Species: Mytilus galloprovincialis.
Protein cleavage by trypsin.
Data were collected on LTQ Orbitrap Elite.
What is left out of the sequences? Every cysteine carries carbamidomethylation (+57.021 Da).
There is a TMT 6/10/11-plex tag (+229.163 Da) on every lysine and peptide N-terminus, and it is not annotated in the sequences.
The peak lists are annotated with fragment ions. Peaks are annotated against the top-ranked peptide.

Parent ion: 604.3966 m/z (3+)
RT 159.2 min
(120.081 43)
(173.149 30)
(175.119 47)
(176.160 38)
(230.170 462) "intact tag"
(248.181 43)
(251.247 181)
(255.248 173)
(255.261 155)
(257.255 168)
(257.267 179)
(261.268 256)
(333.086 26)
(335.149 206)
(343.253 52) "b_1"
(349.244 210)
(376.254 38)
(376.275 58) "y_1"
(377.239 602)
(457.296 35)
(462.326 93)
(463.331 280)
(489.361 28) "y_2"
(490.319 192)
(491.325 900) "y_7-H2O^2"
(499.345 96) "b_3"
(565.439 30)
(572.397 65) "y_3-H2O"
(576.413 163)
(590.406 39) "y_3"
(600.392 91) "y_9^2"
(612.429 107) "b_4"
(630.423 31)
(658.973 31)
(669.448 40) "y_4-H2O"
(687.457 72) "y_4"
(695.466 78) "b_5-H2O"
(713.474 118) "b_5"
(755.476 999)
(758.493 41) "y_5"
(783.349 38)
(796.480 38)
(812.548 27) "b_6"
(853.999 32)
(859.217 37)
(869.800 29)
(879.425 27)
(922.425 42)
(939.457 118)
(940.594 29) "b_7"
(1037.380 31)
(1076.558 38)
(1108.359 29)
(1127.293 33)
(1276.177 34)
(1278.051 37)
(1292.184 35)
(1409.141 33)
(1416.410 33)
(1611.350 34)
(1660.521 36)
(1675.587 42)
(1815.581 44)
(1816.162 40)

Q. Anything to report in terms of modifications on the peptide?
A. None.

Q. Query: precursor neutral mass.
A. By the relation M = (m/z − 1.00728) × 3, M is 1810.168 Da.

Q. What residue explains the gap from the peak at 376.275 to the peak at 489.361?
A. Gap 113.086: leucine or isoleucine (L/I), residue mass 113.084.

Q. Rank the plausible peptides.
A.
1. LGVLTVQIAPTIK [99%]

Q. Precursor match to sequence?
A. Calculated m/z 604.3972 implies an error of -1.0 ppm.